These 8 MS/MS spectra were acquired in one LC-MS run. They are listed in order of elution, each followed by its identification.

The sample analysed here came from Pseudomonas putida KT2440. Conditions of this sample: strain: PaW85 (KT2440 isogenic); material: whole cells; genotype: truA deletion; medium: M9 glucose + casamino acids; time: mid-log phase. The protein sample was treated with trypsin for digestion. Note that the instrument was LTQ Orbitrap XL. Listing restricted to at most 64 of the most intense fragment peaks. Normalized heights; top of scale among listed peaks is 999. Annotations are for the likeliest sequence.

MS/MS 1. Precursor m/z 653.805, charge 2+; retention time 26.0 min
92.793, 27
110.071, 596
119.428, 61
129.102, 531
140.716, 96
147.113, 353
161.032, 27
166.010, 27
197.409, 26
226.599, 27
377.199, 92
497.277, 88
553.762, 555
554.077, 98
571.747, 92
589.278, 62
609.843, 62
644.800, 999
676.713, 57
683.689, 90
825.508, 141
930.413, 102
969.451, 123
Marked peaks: 110.071 (immonium H), 129.102 (y1-18), 147.113 (y1), 377.199 (y3), 553.762 (y9^2+), 571.747 (b10-18^2+), 589.278 (y10^2+), 644.800 (precursor-18^2+), 930.413 (b8), 969.451 (y8)
Suggested sequence: EAHSARYDTEK (very strong, 98%)
Mods: none; Explained intensity: 81%; Protein match: Ribonuclease T (rnt, Q88NW8); Measured neutral mass: 1305.595 Da; Residues the ladder does not order: S4-D8, T9-E10

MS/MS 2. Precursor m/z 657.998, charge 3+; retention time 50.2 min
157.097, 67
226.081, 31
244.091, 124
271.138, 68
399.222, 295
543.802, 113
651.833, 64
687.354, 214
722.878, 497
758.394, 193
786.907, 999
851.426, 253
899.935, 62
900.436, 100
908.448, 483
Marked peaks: 157.097 (b2), 226.081 (int(NE-18)), 244.091 (int(NE)), 271.138 (b3), 543.802 (y8^2+), 651.833 (y10^2+), 687.354 (y11^2+), 722.878 (y12^2+), 758.394 (y13^2+), 786.907 (y14^2+), 851.426 (y15^2+), 899.935 (y16-17^2+), 900.436 (y16-17^2+ M+1), 908.448 (y16^2+)
Suggested sequence: GVNEGAAATDEEKQQIRR (strong, 90%)
Mods: none; Explained intensity: 92%; Protein match: Periplasmic chaperone PpiD (PP_2304, Q88KI6); Measured neutral mass: 1970.972 Da; Residues the ladder does not order: G1-V2, T9-D10, E11-R18

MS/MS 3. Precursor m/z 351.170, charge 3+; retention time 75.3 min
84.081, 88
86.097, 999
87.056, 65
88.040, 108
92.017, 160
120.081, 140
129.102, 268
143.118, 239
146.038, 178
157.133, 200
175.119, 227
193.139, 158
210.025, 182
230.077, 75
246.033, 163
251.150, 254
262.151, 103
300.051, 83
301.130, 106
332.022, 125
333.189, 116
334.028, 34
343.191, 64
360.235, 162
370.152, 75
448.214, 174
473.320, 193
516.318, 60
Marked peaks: 88.040 (immonium D), 120.081 (immonium F), 175.119 (y1), 262.151 (y2), 301.130 (b2), 333.189 (y3), 448.214 (y4)
Suggested sequence: YHFGVDASR (very strong, 99%)
Mods: none; Explained intensity: 20%; Protein match: Biosynthetic peptidoglycan transglycosylase (mtgA, Q88CS3); Measured neutral mass: 1050.488 Da; Residues the ladder does not order: Y1-H2, F3-V5

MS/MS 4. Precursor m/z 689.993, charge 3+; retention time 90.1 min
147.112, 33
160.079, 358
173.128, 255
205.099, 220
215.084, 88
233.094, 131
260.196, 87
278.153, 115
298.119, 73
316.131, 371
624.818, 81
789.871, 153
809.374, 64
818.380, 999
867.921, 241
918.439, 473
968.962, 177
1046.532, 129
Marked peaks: 147.112 (y1), 205.099 (a2), 215.084 (b2-18), 233.094 (b2), 260.196 (y2), 316.131 (b3-18), 624.818 (y11^2+), 789.871 (y14^2+), 809.374 (y15-18^2+), 818.380 (y15^2+), 867.921 (y16^2+), 918.439 (y17^2+), 968.962 (y18^2+), 1046.532 (y9)
Suggested sequence: MTTVGSQDTTGPMTRDELK (very strong, 99%)
Mods: none; Explained intensity: 80%; Protein match: Aconitate hydratase B (acnB, Q88KF1); Measured neutral mass: 2066.957 Da; Residues the ladder does not order: S6-D8, G11-E17

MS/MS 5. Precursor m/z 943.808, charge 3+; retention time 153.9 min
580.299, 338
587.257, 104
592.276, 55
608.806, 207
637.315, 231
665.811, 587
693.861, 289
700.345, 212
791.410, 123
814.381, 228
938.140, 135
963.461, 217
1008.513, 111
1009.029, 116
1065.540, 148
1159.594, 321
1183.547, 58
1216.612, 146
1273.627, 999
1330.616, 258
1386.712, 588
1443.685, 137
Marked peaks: 580.299 (y11^2+), 587.257 (b5), 592.276 (b11^2+), 608.806 (y12^2+), 637.315 (y13^2+), 665.811 (b12^2+), 693.861 (y14^2+), 700.345 (b6), 791.410 (y7), 814.381 (b7), 938.140 (precursor-17^3+), 963.461 (y9), 1008.513 (y20^2+), 1065.540 (y21^2+), 1159.594 (y11), 1183.547 (b11), 1216.612 (y12), 1273.627 (y13), 1330.616 (b12), 1386.712 (y14), 1443.685 (b13)
Suggested sequence: GTQYHINPTGNFIIGGPVGDC(cam)GLTGRK (strong, 90%)
Mods: carbamidomethylation on C21; Explained intensity: 98%; Protein match: S-adenosylmethionine synthase (metK, Q88D60); Measured neutral mass: 2828.402 Da; Residues the ladder does not order: G1-H5, P8-N11, P17-V18, G19-D20, C21-K27

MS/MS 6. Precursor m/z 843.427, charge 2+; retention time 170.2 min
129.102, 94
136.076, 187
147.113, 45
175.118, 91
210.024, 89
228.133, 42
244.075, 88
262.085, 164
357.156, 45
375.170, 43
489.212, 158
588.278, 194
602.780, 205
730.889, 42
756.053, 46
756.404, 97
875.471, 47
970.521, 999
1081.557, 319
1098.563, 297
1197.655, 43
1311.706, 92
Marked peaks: 129.102 (y1-18), 147.113 (y1), 228.133 (int(LN)), 244.075 (b2-18), 262.085 (b2), 357.156 (b3-18), 375.170 (b3), 489.212 (b4), 588.278 (b5), 970.521 (y9), 1081.557 (y10-17), 1098.563 (y10), 1197.655 (y11), 1311.706 (y12)
Suggested sequence: C(cam)TLNVQPEDLANALK (strong, 90%)
Mods: carbamidomethylation on C1; Explained intensity: 77%; Protein match: Sel1 repeat family protein (PP_4785, Q88DN9); Measured neutral mass: 1684.839 Da; Residues the ladder does not order: C1-T2, P7-L14

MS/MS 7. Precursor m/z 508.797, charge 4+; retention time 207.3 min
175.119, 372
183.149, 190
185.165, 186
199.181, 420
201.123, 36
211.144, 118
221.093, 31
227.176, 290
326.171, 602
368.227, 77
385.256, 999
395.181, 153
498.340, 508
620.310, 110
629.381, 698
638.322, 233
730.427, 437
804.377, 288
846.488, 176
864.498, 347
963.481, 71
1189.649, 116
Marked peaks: 175.119 (y1), 183.149 (int(PL-28)), 199.181 (a2), 211.144 (int(PL)), 227.176 (b2), 326.171 (int(PLD)), 368.227 (y3-17), 385.256 (y3), 498.340 (y4), 629.381 (y5), 730.427 (y6), 846.488 (b9-18), 864.498 (b9), 1189.649 (b12)
Suggested sequence: LLVGGHTSVPLDLTMIPLR (strong, 90%)
Mods: none; Explained intensity: 83%; Protein match: Chromosome partitioning protein ParA (PP_0693, Q88Q05); Measured neutral mass: 2031.159 Da; Residues the ladder does not order: V3-V9, P10-D12, P17-L18

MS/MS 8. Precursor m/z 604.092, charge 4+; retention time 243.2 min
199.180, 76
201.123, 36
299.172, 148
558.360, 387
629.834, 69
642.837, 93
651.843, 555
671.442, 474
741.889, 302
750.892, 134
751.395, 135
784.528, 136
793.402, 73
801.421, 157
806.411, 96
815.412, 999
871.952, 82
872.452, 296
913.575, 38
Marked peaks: 299.172 (int(LNA)), 558.360 (y5), 642.837 (b11-18^2+), 651.843 (b11^2+), 671.442 (y6), 741.889 (b13-18^2+), 750.892 (b13^2+), 751.395 (b13^2+ M+1), 784.528 (y7), 806.411 (b14-18^2+), 815.412 (b14^2+), 871.952 (b15^2+), 913.575 (y8)
Suggested sequence: ERFAIEADRLTPTELLNALLK (strong, 90%)
Mods: none; Explained intensity: 83%; Protein match: NAD-specific glutamate dehydrogenase (gdhB, Q88L55); Measured neutral mass: 2412.339 Da; Residues the ladder does not order: E1-T11, P12-T13, N17-K21